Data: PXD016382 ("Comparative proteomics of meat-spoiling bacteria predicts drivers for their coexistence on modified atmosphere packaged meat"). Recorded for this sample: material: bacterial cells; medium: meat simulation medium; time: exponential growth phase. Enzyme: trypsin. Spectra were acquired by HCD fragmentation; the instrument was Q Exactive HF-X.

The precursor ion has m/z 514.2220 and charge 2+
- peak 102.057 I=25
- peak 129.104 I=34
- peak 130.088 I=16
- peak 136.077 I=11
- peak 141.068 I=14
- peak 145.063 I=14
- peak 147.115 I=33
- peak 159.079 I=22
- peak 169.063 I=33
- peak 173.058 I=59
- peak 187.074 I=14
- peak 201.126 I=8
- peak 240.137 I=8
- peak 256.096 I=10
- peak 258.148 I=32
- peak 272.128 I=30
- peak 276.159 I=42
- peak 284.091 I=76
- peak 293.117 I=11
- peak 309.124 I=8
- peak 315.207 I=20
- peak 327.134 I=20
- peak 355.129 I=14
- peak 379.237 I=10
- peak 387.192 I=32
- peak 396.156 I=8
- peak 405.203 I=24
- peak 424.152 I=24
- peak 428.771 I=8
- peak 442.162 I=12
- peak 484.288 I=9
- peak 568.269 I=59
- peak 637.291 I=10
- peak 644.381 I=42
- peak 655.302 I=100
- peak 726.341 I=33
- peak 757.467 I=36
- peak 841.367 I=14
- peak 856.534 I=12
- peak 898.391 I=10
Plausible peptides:
* EGDASYEEK 0.99
Chemical formula: C42H62N10O20; Theoretical neutral mass: 1026.4142 Da; Error: +14.8 ppm; Matched intensity: 73%; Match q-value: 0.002; Taxon: Carnobacterium divergens; Precursor neutral mass: 1026.429 Da
Assigned peaks:
- 147.12: y1 +K
- 276.16: y2 +E
- 405.20: y3 +E
- 568.27: y4 +Y
- 655.30: y5 +S
- 726.34: y6 +A
- 841.37: y7 +D
- 898.39: y8 +G
- 187.07: b2 +EG
- 129.10: y1-H2O
- 130.09: y1-NH3
- 258.15: y2-H2O
- 387.19: y3-H2O
- 637.29: y5-H2O
- 169.06: b2-H2O
- 284.09: b3-H2O
- 355.13: b4-H2O
- 442.16: b5-H2O
- 102.06: a1
- 159.08: a2
- 145.06: int(GD-CO)
- 173.06: int(GD)
- 293.12: int(YE)
- 136.08: immonium Y